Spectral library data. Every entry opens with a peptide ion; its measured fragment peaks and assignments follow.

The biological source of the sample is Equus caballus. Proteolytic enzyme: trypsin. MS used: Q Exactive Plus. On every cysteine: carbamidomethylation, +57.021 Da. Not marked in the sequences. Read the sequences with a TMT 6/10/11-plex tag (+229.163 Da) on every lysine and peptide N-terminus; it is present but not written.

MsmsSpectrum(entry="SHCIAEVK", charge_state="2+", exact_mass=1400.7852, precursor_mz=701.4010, peak_list=[(230.17,999,"whole tag"),(1244.67,429),(376.28,307,"y1"),(138.05,248),(245.11,170),(110.07,166,"imm(H)"),(614.29,159,"b3"),(588.32,156),(248.18,151),(675.42,137,"y4"),(317.20,137,"b1"),(927.45,133,"b6"),(475.34,130,"y2"),(176.16,125),(188.16,121),(615.31,119),(454.26,111,"b2"),(186.08,109),(586.29,101,"a3"),(158.14,101),(788.51,95,"y5"),(1242.65,93),(604.39,92,"y3"),(204.09,83),(948.53,82,"y6"),(133.04,80,"imm(C(cam))"),(1026.53,79,"b7"),(115.09,78),(798.42,78,"b5"),(487.27,77),(144.07,75),(116.07,74),(329.24,73),(683.39,71),(175.12,70),(175.16,70),(692.40,68,"precursor-H2O²⁺"),(727.38,68,"b4"),(301.24,67),(168.07,65),(173.15,62),(587.31,59),(426.27,59,"a2"),(273.21,58),(301.21,58),(673.41,57),(699.38,57,"a4"),(629.35,55),(213.12,55),(229.17,54),(473.33,53),(1246.64,53),(289.21,53,"a1"),(1071.54,49),(783.40,48),(1085.60,48,"y7"),(287.19,43),(298.10,43),(345.20,43),(136.08,42),(592.37,42),(455.28,41),(102.06,39,"imm(E)"),(1241.63,39)])
Est. probability: 99%

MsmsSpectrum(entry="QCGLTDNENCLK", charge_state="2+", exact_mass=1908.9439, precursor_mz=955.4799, peak_list=[(230.17,999,"whole tag"),(138.05,712),(204.09,437),(376.27,361,"y1"),(358.23,316,"b1"),(1752.83,294),(904.44,287,"b6"),(946.97,269,"precursor-NH3²⁺"),(186.08,203),(168.07,202),(1006.52,194,"y6"),(688.36,190,"b4"),(176.16,181),(188.16,161),(518.26,143,"b2"),(489.36,142,"y2"),(330.23,141,"a1"),(144.07,133),(1222.59,128,"y8"),(575.28,114,"b3"),(1552.72,113,"y11"),(946.47,111,"precursor-H2O²⁺"),(763.43,107,"y4"),(660.37,107,"a4"),(649.39,106,"y3"),(789.41,92,"b5"),(1754.80,92),(1007.50,89),(1735.77,80),(248.18,78),(1261.56,78,"b9"),(1751.80,77),(366.14,73),(1393.63,71),(175.12,63),(1534.66,62,"b11"),(100.10,62),(490.26,61,"a2"),(1147.52,61,"b8"),(247.20,58),(1121.53,57,"y7"),(1553.70,57),(937.49,57),(1392.68,52,"y10"),(707.39,52),(1018.47,49,"b7"),(1680.78,47),(1422.59,41),(1734.76,40),(764.43,38),(576.29,37),(473.33,36),(173.15,35),(1122.56,33),(181.06,32),(674.30,32),(745.40,32),(186.15,31),(229.17,31),(892.47,31,"y5"),(933.99,31),(1384.66,31),(1190.98,31),(536.55,30)])
Est. probability: 99%

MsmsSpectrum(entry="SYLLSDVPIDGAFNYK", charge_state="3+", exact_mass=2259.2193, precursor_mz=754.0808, peak_list=[(908.49,999,"b6"),(230.17,491,"whole tag"),(183.15,447,"internal PI-CO"),(593.35,408,"b3"),(1007.56,366,"b7"),(376.27,360,"y1"),(539.34,293,"y2"),(653.38,290,"y3"),(120.08,288,"imm(F)"),(326.17,246,"internal PID"),(642.38,239),(800.45,214,"y4"),(480.26,211,"b2"),(706.43,185,"b4"),(1043.54,145,"y7"),(928.51,139,"y6"),(211.14,132,"internal PI"),(329.24,121),(383.19,116,"internal PIDG"),(301.24,98),(1253.67,91,"y9"),(317.20,78,"b1"),(793.47,64,"b5"),(353.72,63),(514.32,59),(136.08,59,"imm(Y)"),(133.09,58),(727.46,57),(426.23,57),(1177.65,56),(103.04,56),(244.09,55,"internal DGA"),(890.48,55,"b6-H2O"),(636.35,53,"y3-NH3"),(979.56,50,"a7"),(1009.58,48),(627.34,48,"y9²⁺"),(454.23,47,"internal PIDGA"),(907.49,47),(565.35,46,"a3"),(871.49,45,"y5"),(173.06,44,"internal DG"),(203.07,42,"internal SD"),(262.12,41,"internal FN"),(1156.61,40,"y8"),(175.16,37),(1178.64,36),(231.10,36),(452.27,36,"a2"),(614.38,35),(641.38,34),(188.16,33),(949.50,33),(773.45,31),(688.91,31),(614.87,30),(341.14,29),(836.51,28),(187.11,28),(639.37,27),(110.07,25),(298.14,24),(183.11,24),(289.21,23,"a1")])
Est. probability: 99%

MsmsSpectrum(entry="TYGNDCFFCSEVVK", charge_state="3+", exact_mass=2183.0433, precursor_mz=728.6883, peak_list=[(120.08,999,"imm(F)"),(230.17,654,"whole tag"),(376.28,483,"y1"),(475.34,369,"y2"),(133.04,206,"imm(C(cam))"),(940.40,202,"b6"),(1087.47,181,"b7"),(574.41,177,"y3"),(780.37,159,"b5"),(849.39,149),(790.49,123,"y5"),(563.30,123),(1297.74,121),(1299.75,115),(393.23,107),(248.18,98),(136.08,83,"imm(Y)"),(703.45,78,"y4"),(331.22,72,"b1"),(1059.48,71),(950.52,70,"y6"),(103.05,65),(494.28,65,"b2"),(176.16,61),(892.57,58),(540.30,56),(188.16,56),(377.24,56),(165.10,56),(912.40,54),(1234.55,54,"b8"),(110.07,51),(390.69,50),(179.05,50),(217.08,49,"internal SE"),(349.24,47),(665.34,47,"b4"),(684.42,47),(175.12,46),(359.10,46,"internal CSE-H2O"),(425.20,45),(570.38,44),(102.06,43,"imm(E)"),(1097.57,40),(365.24,40),(173.15,40),(797.51,39),(377.11,39,"internal CSE"),(551.30,39,"b3"),(227.10,38),(779.49,37),(498.74,36),(718.93,36),(1078.63,35),(399.20,35),(653.38,34),(101.07,34),(1206.54,34,"a8"),(1235.53,34),(289.10,33),(329.24,33),(891.57,32),(343.26,31),(489.36,30)])
Est. probability: 99%

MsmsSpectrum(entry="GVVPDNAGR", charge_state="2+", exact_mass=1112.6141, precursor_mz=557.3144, peak_list=[(956.49,999),(417.22,990,"y4"),(485.33,817,"b3"),(230.17,749,"whole tag"),(386.26,581,"b2"),(535.29,544),(175.12,509,"y1"),(697.41,499,"b5"),(158.09,389,"y1-NH3"),(535.63,375),(358.26,311,"a2"),(629.30,296,"y6"),(287.19,245,"b1"),(402.21,211),(535.96,186),(327.13,177,"internal PDN"),(955.50,164),(112.09,163,"imm(R-NH3)"),(215.11,154,"y2-NH3"),(400.19,141,"y4-NH3"),(457.33,141,"a3"),(116.07,140),(601.84,123),(213.09,118,"internal PD"),(939.48,116),(938.46,114),(723.87,111),(811.45,111,"b6"),(612.27,110,"y6-NH3"),(232.14,109,"y2"),(884.45,109),(959.51,108),(398.17,98,"internal PDNA"),(188.16,96),(286.15,95,"y3-NH3"),(725.38,90),(248.18,84),(110.07,81),(115.09,80),(176.16,78),(728.37,77,"y7"),(303.18,76,"y3"),(595.25,68),(186.09,66,"internal NA"),(723.37,65),(100.05,64),(259.20,63,"a1"),(479.80,59),(100.09,55),(172.11,54),(100.10,52),(353.15,52),(960.50,51),(724.88,51),(173.15,50),(186.15,50),(358.74,48),(548.81,48),(229.13,47),(569.27,45),(544.33,45),(882.48,45,"b7"),(376.28,42),(359.21,42)])
Est. probability: 99%

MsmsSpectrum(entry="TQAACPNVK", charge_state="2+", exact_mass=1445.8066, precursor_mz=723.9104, peak_list=[(230.17,999,"whole tag"),(686.44,543,"y4"),(376.27,418,"y1"),(1289.69,414),(138.05,368),(649.87,364),(761.38,361,"b5"),(530.31,328,"b3"),(331.22,287,"b1"),(601.35,286,"b4"),(459.28,277,"b2"),(846.47,190,"y5"),(733.38,184,"a5"),(917.51,156,"y6"),(110.07,148),(475.35,138,"y2"),(188.16,137),(303.22,132,"a1"),(248.18,131),(175.16,128),(715.40,120,"precursor-NH3²⁺"),(972.47,117,"b7"),(502.32,110,"a3"),(714.90,107,"precursor-H2O²⁺"),(649.37,100),(656.02,100),(186.08,100),(656.36,97),(988.53,97,"y7"),(1071.55,92,"b8"),(144.07,91),(983.53,89),(1217.63,89),(204.09,81),(1116.61,79,"y8"),(133.04,79,"imm(C(cam))"),(212.10,77,"internal PN"),(287.19,73),(573.35,70,"a4"),(1288.69,69),(717.71,69),(701.37,66),(359.21,66),(529.31,64),(589.85,59),(1272.66,57),(168.07,56),(311.17,52,"internal PNV"),(175.12,51),(548.33,51),(615.78,47),(273.21,47),(621.87,45),(539.81,44),(656.69,43),(701.90,41),(670.38,40),(1089.57,40),(431.28,39,"a2"),(186.15,38),(157.13,35),(600.36,34),(944.47,34),(1117.59,33)])
Est. probability: 99%